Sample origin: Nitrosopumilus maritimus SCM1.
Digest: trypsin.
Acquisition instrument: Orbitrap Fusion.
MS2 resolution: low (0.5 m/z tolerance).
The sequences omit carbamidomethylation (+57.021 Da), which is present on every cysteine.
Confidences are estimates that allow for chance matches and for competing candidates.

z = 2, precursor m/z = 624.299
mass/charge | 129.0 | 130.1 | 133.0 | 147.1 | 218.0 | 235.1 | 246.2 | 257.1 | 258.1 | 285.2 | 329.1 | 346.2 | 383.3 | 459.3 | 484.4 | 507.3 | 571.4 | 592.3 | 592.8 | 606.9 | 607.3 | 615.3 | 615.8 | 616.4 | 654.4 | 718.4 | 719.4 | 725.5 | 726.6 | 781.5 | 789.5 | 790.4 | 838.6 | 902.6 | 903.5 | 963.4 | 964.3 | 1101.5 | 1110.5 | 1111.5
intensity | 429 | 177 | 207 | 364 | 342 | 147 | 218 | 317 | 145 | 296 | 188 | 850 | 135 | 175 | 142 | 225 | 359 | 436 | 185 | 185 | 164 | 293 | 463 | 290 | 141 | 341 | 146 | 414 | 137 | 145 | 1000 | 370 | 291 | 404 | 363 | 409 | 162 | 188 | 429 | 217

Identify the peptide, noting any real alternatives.
CGQLAM(+15.99)STHVK - confident

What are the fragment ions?
133.0 is a1, 147.1 is y1, 218.0 is b2, 246.2 is y2, 329.1 is b3-NH3, 346.2 is b3, 383.3 is y3, 459.3 is b4, 484.4 is y4, 571.4 is y5, 615.3 is parent-H2O²⁺, 718.4 is y6, 719.4 is y6 isotope, 789.5 is y7, 790.4 is y7 isotope, 902.6 is y8, 1101.5 is b10

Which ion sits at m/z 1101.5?
The peak at m/z 1101.5 comes from b10, that is, the first 10 residues (CGQLAMSTHV), charge 1+.

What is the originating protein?
Transcriptional regulator, ArsR family (Nmar_1352, A9A2K9), residues 111 to 121.